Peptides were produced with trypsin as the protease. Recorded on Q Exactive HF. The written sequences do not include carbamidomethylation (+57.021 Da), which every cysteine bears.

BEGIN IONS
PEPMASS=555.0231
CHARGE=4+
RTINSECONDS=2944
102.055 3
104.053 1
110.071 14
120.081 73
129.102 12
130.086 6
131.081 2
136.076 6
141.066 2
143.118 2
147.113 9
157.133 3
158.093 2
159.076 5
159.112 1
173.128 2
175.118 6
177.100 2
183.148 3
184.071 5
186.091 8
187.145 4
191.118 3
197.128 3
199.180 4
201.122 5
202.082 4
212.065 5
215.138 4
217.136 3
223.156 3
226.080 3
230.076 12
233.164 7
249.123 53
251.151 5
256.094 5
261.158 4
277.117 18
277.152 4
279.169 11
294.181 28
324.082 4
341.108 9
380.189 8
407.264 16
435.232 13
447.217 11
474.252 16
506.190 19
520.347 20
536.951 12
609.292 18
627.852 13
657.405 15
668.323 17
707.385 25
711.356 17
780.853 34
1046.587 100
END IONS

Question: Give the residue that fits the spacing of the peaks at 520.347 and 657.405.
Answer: The spacing comes out at 137.058. That corresponds to histidine (H), residue mass 137.059.

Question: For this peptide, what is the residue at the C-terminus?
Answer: The residue is lysine (K).

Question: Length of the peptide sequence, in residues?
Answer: Peptide length = 19 residues.

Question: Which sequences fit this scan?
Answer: FENDANNGTAHFLEHLLFK [99%]

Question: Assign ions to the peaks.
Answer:
* 147.113 = y1
* 294.181 = y2
* 407.264 = y3
* 520.347 = y4
* 657.405 = y5
* 627.852 = y10²⁺
* 277.117 = b2
* 506.190 = b4
* 129.102 = y1-H2O
* 130.086 = y1-NH3
* 277.152 = y2-NH3
* 249.123 = a2
* 131.081 = int GT-CO
* 141.066 = int GT-H2O
* 159.076 = int GT
* 202.082 = int ND-CO
* 223.156 = int HL-CO
* 230.076 = int ND
* 233.164 = int FL-CO
* 251.151 = int HL
* 261.158 = int FL
* 380.189 = int LEH
* 102.055 = imm. E
* 110.071 = imm. H
* 120.081 = imm. F

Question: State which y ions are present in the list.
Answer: y1, y2, y3, y4, y5 and y10.

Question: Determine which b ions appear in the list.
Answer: b2 and b4.

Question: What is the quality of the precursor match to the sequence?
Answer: That is an error of -0.8 ppm, since the calculated m/z is 555.0235.